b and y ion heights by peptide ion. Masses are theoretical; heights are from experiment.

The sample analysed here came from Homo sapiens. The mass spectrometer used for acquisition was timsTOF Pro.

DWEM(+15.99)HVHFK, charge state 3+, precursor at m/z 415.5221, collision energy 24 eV
294.18 934 y2+
302.11 636 b2+
334.19 779 y5++
431.24 999 y3+
472.23 506 y7++
530.31 467 y4+
565.27 999 y8++
667.37 882 y5+
814.32 675 b6+
814.40 402 y6+
943.45 143 y7+

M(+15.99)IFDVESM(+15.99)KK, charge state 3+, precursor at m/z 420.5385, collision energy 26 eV
261.13 246 b2+
275.21 326 y2+
319.66 256 y5++
369.20 160 y6++
408.20 326 b3+
422.24 233 y3+
426.71 226 y7++
500.24 340 y8++
509.28 873 y4+
523.22 246 b4+
556.79 196 y9++
622.29 120 b5+
638.32 999 y5+
737.39 73 y6+
852.41 320 y7+
999.48 123 y8+

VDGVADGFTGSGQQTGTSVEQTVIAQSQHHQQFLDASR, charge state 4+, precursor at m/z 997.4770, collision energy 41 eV
272.12 333 b3+
333.19 227 y3+
371.19 91 b4+
442.23 91 b5+
448.22 325 y4+
557.26 961 b6+
561.30 182 y5+
614.28 76 b7+
708.37 212 y6+
727.35 401 y12++
761.35 348 b8+
791.38 318 y13++
826.90 462 y14++
836.43 424 y7+
862.39 507 b9+
883.44 416 y15++
919.42 91 b10+
932.97 590 y16++
983.50 916 y17++
1006.45 159 b11+
1047.53 802 y18++
1063.47 212 b12+
1101.54 409 y9+
1112.05 999 y19++
1161.58 507 y20++
1191.53 348 b13+
1205.10 447 y21++
1238.60 91 y10+
1284.13 568 y23++
1334.66 333 y24++
1398.69 189 y25++
1453.69 515 y12+
1477.66 76 b16+
1581.75 174 y13+

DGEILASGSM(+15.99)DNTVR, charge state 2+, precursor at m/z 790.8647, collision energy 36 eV
302.10 999 b3+
375.24 93 y3+
415.18 417 b4+
489.28 137 y4+
528.27 233 b5+
599.30 338 b6+
604.30 125 y5+
686.34 111 b7+
743.36 111 b8+
751.34 73 y6+
830.39 163 b9+
838.37 76 y7+
895.39 227 y8+
982.43 763 y9+
1053.46 332 y10+
1166.55 181 y11+
1206.49 76 b12+
1279.63 175 y12+

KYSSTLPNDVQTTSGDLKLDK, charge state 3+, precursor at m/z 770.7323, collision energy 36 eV
262.14 606 y2+
292.17 384 b2+
375.22 487 y3+
379.20 444 b3+
438.25 837 y8++
446.23 572 b8++
488.77 563 y9++
503.32 700 y4+
503.75 504 b9++
539.29 802 y10++
567.28 256 b5+
603.32 785 y11++
616.40 427 y5+
617.31 734 b11++
652.86 367 y12++
667.83 265 b12++
680.36 939 b6+
710.37 461 y13++
777.41 401 b7+
788.45 495 y7+
815.92 350 y15++
875.48 299 y8+
904.44 538 b17++
966.50 384 y18++
976.53 521 y9+
1006.48 999 b9+
1010.02 230 y19++
1025.03 461 b19++
1077.58 94 y10+
1082.54 384 b20++
1105.55 410 b10+
1205.64 316 y11+

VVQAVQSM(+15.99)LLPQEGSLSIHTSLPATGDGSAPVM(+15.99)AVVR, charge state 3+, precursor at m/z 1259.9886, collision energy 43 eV
373.26 999 y3+
497.31 293 b5+
625.37 388 b6+
690.40 181 y6+
722.37 500 y15++
972.52 456 b9+
1002.54 362 y10+
1085.60 431 b10+
1170.10 138 y24++
1347.18 301 y27++
1443.73 465 y15+
1496.78 224 b14+

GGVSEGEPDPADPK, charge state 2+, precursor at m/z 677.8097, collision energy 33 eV
244.17 514 y2+
301.15 411 b4+
359.19 458 y3+
430.19 681 b5+
487.21 271 b6+
527.28 486 y5+
616.26 812 b7+
642.31 392 y6+
713.31 112 b8+
739.36 999 y7+
828.34 233 b9+
868.40 710 y8+
925.43 579 y9+
1054.47 205 y10+
1111.45 458 b12+
1141.50 280 y11+

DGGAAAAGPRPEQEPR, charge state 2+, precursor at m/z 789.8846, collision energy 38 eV
230.08 749 b3+
272.17 999 y2+
301.11 384 b4+
529.27 89 y4+
1050.50 455 b12+
1307.60 116 b14+

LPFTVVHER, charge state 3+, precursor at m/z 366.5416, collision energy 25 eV
304.16 179 y2+
370.71 785 y6++
441.22 914 y3+
540.29 658 y4+
639.36 376 y5+
740.40 999 y6+
887.47 768 y7+

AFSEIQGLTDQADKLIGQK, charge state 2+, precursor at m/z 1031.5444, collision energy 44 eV
275.17 706 y2+
306.14 500 b3+
332.19 766 y3+
435.19 904 b4+
445.28 603 y4+
548.27 999 b5+
558.36 379 y5+
676.33 698 b6+
686.46 112 y6+
733.35 353 b7+
801.48 448 y7+
846.44 86 b8+
872.52 646 y8+
947.48 715 b9+
1000.58 370 y9+
1062.51 86 b10+
1115.61 551 y10+
1261.61 586 b12+
1376.63 362 b13+
1386.76 482 y13+

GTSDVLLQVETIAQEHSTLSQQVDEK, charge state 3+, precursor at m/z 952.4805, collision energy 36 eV
361.14 467 b4+
460.20 571 b5+
490.25 532 y4+
573.29 785 b6+
618.31 376 y5+
686.37 655 b7+
746.37 539 y6+
764.87 246 y13++
800.38 383 y14++
814.43 195 b8+
856.93 149 y15++
907.45 337 y16++
913.50 435 b9+
946.48 597 y8+
955.48 318 b18++
971.97 661 y17++
1012.02 221 b19++
1021.51 999 y18++
1085.53 525 y19++
1119.57 415 b21++
1134.56 318 y10+
1142.08 584 y20++
1143.59 370 b11+
1198.62 804 y21++
1248.15 182 y22++
1256.67 71 b12+
1271.62 402 y11+
1349.18 298 y24++